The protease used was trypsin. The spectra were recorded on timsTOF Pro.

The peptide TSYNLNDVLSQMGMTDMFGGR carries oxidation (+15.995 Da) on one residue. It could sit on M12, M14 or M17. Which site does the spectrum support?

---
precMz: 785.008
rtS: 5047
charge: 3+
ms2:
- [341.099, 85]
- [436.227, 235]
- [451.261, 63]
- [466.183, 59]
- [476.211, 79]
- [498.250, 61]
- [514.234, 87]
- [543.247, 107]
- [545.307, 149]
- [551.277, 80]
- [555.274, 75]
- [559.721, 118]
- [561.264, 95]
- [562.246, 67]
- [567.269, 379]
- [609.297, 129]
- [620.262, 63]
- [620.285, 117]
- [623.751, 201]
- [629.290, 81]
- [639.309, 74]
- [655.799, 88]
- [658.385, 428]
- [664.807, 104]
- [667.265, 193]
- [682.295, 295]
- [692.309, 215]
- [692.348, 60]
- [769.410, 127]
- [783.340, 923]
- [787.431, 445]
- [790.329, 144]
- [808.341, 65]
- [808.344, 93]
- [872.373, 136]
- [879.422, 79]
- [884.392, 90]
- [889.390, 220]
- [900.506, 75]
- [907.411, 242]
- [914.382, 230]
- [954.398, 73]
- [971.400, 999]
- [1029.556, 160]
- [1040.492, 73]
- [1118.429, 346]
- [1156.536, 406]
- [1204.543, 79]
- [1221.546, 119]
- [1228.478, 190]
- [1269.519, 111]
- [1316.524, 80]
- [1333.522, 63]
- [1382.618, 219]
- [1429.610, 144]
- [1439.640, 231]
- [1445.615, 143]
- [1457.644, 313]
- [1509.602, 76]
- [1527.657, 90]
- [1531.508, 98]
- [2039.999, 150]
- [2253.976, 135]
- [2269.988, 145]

The evidence from y8 at 914.382, y9 at 971.400 and b13 at 1439.640 fits M12 and not M14. For y5 at 567.269, y7 at 783.340 and y9 at 971.400, M12 gives a match and placement on M17 gives none. The modification lies on M12, hence TSYNLNDVLSQM(+15.99)GMTDMFGGR.

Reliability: 0.99
Identified fragments:
y4	436.23
y5	567.27
y6	682.30
y7	783.34
y8	914.38
y9	971.40
y10	1118.43
y10 2+	559.72
y11 2+	623.75
y12	1333.52
y12 2+	667.27
b7	808.34
b8	907.41
b12	1382.62
b13	1439.64
y11-H2O	1228.48
y14-H2O	1527.66
b5-H2O	561.26
b5-NH3	562.25
b7-H2O	790.33
a8	879.42